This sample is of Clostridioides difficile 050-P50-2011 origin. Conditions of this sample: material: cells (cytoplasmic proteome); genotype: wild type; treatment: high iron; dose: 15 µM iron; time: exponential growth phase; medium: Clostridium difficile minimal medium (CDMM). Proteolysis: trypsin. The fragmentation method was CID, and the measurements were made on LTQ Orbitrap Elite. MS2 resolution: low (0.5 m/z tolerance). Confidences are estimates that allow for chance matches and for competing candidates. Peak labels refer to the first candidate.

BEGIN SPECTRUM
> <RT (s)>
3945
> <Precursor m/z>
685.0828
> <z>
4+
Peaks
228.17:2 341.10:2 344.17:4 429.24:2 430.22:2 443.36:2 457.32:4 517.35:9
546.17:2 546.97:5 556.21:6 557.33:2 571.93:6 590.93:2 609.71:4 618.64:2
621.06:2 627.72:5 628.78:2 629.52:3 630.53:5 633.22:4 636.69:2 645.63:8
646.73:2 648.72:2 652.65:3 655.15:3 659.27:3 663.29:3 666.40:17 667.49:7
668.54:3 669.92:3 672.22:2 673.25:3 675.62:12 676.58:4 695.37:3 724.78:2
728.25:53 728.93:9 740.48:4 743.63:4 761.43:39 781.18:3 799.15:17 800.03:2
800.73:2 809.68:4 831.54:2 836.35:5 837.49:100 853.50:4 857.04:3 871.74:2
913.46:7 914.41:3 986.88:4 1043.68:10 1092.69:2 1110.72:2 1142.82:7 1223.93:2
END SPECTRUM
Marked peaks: 344.17 is b3, 457.32 is b4, 556.21 is b5, 557.33 is b5 iso1, 645.63 is y11(2+), 666.40 is y19(3+), 728.25 is y21(3+), 761.43 is y22(3+), 799.15 is y23(3+), 837.49 is y24(3+) or b17(2+), 913.46 is y17(2+), 1043.68 is b21(2+)
Interpretation: DIDLVVSVAHAGGVDPETSHSTVEM[Oxidation]R
P(correct): 98%
PTMs: oxidation on M25 | Chemical formula: C114H185N33O43S | Monoisotopic mass: 2736.3025 Da | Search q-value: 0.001